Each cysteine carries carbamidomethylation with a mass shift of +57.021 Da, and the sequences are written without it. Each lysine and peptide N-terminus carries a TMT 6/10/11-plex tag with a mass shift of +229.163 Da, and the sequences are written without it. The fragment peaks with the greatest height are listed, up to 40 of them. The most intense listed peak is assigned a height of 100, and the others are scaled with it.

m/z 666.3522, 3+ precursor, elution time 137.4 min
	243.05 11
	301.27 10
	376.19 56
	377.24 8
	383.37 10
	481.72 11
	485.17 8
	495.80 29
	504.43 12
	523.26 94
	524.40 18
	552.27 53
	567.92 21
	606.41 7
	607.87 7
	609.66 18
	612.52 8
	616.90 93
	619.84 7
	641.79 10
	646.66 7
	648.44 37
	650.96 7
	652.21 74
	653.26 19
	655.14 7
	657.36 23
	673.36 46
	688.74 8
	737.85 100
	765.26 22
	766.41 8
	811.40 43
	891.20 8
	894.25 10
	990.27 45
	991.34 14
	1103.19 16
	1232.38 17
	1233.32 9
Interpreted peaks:
mz,ion
376.19,y1 +K
523.26,y2 +F
652.21,y3 +E
765.26,y4 +I
383.37,y4++
894.25,y5 +E
504.43,y6++ +L
301.27,b1 +A
891.20,b6
990.27,b7 +V
1103.19,b8 +L
552.27,b8++
1232.38,b9 +E
616.90,b9++
673.36,b10++ +I
737.85,b11++ +E
811.40,b12++ +F
567.92,b9-H3PO4++
607.87,b9-H2O++
688.74,b11-H3PO4++
377.24,y1 M+1
524.40,y2 M+1
653.26,y3 M+1
766.41,y4 M+1
991.34,b7 M+1
1233.32,b9 M+1
Possible sequences:
#1 APNS(+79.97)PDVLEIEFK	firm
Monoisotopic mass: 1996.0324 Da
Error: +1.2 ppm
Species: Mus musculus
Precursor neutral mass: 1996.035 Da
Stretches of unproven order: P2-D6

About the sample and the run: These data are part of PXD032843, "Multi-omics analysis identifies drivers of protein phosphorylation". The analysed material came from Mus musculus. Conditions of this sample: strain: Collaborative Cross strains (mixed in multiplex); material: liver; treatment: fasted 6 hours; extract: Fe-NTA phosphopeptide enrichment; multiplexed samples: male and female mice of 58 Collaborative Cross strains plus pooled reference. The proteins were cleaved with trypsin. Fragmentation was carried out by CID. Fragment tolerance: 0.5 m/z.